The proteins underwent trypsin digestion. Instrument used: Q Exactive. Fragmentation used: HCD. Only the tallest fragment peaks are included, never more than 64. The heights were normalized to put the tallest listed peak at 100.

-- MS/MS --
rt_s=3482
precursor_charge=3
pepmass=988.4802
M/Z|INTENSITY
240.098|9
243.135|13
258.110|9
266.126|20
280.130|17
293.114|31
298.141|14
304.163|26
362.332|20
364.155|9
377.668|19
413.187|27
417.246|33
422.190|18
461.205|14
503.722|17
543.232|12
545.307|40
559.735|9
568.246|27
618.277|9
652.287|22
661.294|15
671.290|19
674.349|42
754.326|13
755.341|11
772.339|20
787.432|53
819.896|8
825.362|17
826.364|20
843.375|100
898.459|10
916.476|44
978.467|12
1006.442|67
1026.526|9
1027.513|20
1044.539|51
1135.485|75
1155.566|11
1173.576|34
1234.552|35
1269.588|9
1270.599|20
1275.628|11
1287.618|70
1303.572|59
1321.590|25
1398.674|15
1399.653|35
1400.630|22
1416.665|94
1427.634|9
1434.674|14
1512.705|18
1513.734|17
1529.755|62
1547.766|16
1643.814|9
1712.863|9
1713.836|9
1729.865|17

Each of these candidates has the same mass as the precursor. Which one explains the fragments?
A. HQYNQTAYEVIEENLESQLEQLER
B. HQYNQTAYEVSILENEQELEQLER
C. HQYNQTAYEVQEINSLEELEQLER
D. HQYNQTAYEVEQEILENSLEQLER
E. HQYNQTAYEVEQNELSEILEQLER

It is B, HQYNQTAYEVSILENEQELEQLER. Series b and y, matched ions: 17 for A, 27 for B, 18 for C, 17 for D and 17 for E.

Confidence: 99%
Assignments: y2 at 304.16, y3 at 417.25, y4 at 545.31, y5 at 674.35, y6 at 787.43, y7 at 916.48, y8 at 1044.54, y9 at 1173.58, y10 at 1287.62, y11 at 1416.67, y12 at 1529.76, y14 at 1729.87, b2 at 266.13, b4 at 543.23, b5 at 671.29, b6 at 772.34, b7 at 843.38, b7++ at 422.19, b8 at 1006.44, b8++ at 503.72, b9 at 1135.49, b9++ at 568.25, b10 at 1234.55, b11 at 1321.59, b11++ at 661.29, b12 at 1434.67, b13 at 1547.77, y7-H2O at 898.46, y8-H2O at 1026.53, y8-NH3 at 1027.51, y9-H2O at 1155.57, y10-NH3 at 1270.60, y11-NH3 at 1399.65, y12-NH3 at 1512.71, b6-H2O at 754.33, b6-H2O++ at 377.67, b7-H2O at 825.36, b7-H2O++ at 413.19, b9-NH3++ at 559.74, b11-H2O at 1303.57, b11-H2O++ at 652.29, internal EQ-H2O at 240.10, internal LE at 243.14, internal EQ at 258.11, internal YE at 293.11